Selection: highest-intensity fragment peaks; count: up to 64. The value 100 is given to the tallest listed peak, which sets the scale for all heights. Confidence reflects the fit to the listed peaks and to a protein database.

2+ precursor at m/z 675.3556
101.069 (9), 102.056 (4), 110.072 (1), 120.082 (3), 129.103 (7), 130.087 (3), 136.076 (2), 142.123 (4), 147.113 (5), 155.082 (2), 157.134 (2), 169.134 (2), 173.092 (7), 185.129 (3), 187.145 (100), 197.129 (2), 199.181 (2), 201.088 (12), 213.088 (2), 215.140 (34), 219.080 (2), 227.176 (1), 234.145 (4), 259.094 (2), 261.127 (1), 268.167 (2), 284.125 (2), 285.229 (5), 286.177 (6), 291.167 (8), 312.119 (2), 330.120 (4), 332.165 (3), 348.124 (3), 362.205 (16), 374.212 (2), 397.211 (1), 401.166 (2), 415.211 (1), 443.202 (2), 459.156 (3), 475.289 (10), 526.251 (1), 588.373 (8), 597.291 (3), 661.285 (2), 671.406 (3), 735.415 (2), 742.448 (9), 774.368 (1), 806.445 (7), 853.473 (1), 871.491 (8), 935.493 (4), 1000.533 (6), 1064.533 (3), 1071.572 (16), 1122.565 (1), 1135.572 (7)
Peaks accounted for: 102.056 immonium E, 129.103 y1-H2O, 130.087 y1-NH3, 147.113 y1, 157.134 int(LA-CO), 173.092 int(AE-CO), 185.129 int(LA), 187.145 a2, 197.129 b2-H2O, 199.181 int(LL-CO), 201.088 int(AE), 215.140 b2, 219.080 int(AM[Oxidation]), 227.176 int(LL), 234.145 y2, 259.094 int(EE), 261.127 int(M[Oxidation]L), 268.167 b3-H2O, 286.177 b3, 291.167 y3, 332.165 int(AM[Oxidation]L), 348.124 int(EAM[Oxidation]), 362.205 y4, 374.212 int(M[Oxidation]LL), 397.211 b4-H2O, 401.166 int(AEEA), 475.289 y5, 526.251 b5-H2O, 588.373 y6, 597.291 b6-H2O, 735.415 y7, 742.448 y8-CH4SO, 806.445 y8, 871.491 y9-CH4SO, 935.493 y9, 1000.533 y10-CH4SO, 1064.533 y10, 1071.572 y11-CH4SO, 1135.572 y11
Best candidate: TLAEEAM[Oxidation]LLAGSK (prob. 0.99)
Formula: C57H100N14O21S | Calculated monoisotopic mass: 1348.6908 Da | Explained intensity: 86% | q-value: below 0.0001 | Protein: Large ribosomal subunit protein uL16 (rplP, A0A0B7GX64) | Protein positions: 113-125 | Measured neutral mass: 1348.697 Da | Order not fixed by the main ion series: T1-L2

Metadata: The sample: material: cell pellet. The protease used was trypsin. For these measurements the instrument was Q Exactive.